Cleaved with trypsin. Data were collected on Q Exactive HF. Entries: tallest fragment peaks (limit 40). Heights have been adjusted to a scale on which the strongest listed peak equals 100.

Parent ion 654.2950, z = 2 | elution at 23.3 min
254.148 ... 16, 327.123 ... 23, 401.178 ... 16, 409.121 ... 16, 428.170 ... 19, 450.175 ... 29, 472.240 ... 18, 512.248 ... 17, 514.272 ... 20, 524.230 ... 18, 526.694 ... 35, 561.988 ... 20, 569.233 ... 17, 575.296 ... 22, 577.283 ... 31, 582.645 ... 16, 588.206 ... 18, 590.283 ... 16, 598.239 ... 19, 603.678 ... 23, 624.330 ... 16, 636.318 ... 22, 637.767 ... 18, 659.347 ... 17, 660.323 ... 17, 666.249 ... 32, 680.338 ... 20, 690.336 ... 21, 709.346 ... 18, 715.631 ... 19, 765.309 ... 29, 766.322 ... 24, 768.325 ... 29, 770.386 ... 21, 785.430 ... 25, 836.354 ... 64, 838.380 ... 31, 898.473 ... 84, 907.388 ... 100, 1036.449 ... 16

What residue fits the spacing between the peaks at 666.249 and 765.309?
The gap is 99.060, which matches valine (V), residue mass 99.068.

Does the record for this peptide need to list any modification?
Yes, it has carbamidomethylation on C10.

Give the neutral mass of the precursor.
M = (m/z − 1.00728) × 2 = 1306.575 Da.

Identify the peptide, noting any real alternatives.
GTIEAAVSEC[Carbamidomethyl]DR
Est. probability: 0.99
Alternative assignments: nothing close

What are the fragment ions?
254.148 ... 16 b3-H2O, 327.123 ... 23 ?, 401.178 ... 16 ?, 409.121 ... 16 ?, 428.170 ... 19 ?, 450.175 ... 29 y3, 472.240 ... 18 b5, 512.248 ... 17 ?, 514.272 ... 20 ?, 524.230 ... 18 ?, 526.694 ... 35 ?, 561.988 ... 20 ?, 569.233 ... 17 ?, 575.296 ... 22 ?, 577.283 ... 31 ?, 582.645 ... 16 ?, 588.206 ... 18 ?, 590.283 ... 16 ?, 598.239 ... 19 ?, 603.678 ... 23 ?, 624.330 ... 16 b7-H2O, 636.318 ... 22 ?, 637.767 ... 18 ?, 659.347 ... 17 ?, 660.323 ... 17 ?, 666.249 ... 32 y5, 680.338 ... 20 ?, 690.336 ... 21 ?, 709.346 ... 18 ?, 715.631 ... 19 ?, 765.309 ... 29 y6, 766.322 ... 24 ?, 768.325 ... 29 ?, 770.386 ... 21 ?, 785.430 ... 25 ?, 836.354 ... 64 y7, 838.380 ... 31 ?, 898.473 ... 84 ?, 907.388 ... 100 y8, 1036.449 ... 16 ?

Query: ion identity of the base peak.
mz=907.388; ion=y8; description=the last 8 residues (AAVSECDR), charge 1+

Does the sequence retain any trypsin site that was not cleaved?
Count: 0.